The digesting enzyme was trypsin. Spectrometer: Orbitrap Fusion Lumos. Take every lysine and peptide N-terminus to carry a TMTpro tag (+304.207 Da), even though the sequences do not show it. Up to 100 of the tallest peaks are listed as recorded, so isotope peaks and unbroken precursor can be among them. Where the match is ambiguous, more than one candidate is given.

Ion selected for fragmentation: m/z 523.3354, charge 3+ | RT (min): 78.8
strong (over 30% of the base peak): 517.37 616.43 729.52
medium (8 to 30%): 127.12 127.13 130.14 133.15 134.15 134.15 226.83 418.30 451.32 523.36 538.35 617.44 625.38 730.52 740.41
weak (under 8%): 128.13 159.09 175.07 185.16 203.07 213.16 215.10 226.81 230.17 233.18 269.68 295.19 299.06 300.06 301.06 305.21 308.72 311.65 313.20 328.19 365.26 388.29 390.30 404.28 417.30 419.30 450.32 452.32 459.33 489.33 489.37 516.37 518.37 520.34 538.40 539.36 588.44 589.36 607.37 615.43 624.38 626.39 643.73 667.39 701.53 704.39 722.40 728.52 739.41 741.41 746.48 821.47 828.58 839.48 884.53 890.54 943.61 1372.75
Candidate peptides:
1. LVVLVDSSK: 99%
Molecular formula: C59[13C]14H128N12[15N]4O20 | Calculated mass: 1566.9842 Da | Bonds covered: 8 of 8 | Neutral mass: 1566.984 Da | Residues whose order the peaks leave open: none
Ions assigned:
ion	m/z
y(1)	451.32
y(2)	538.35
y(2) 2+	269.68
y(3)	625.38
y(3) 2+	313.20
y(4)	740.41
y(5)	839.48
b(1)	418.30
b(2)	517.37
b(3)	616.43
b(4)	729.52
b(5)	828.58
b(6)	943.61
y(2)-H2O	520.34
y(3)-H2O	607.37
y(4)-H2O	722.40
y(5)-H2O	821.47
a(1)	390.30
a(2)	489.37
a(3)	588.44
a(4)	701.53
internal SS	175.07
internal VL-CO	185.16
internal DS	203.07
internal VL	213.16
internal VD	215.10
internal LVD	328.19
intact tag	305.21
reporter ion	127.12
reporter ion	127.13
reporter ion	128.13
reporter ion	130.14
reporter ion	133.15
reporter ion	134.15
reporter ion	134.15
b(1) iso1	419.30
y(1) iso1	452.32
b(2) iso1	518.37
y(2) iso1	539.36
b(3) iso1	617.44
y(3) iso1	626.39
b(4) iso1	730.52
y(4) iso1	741.41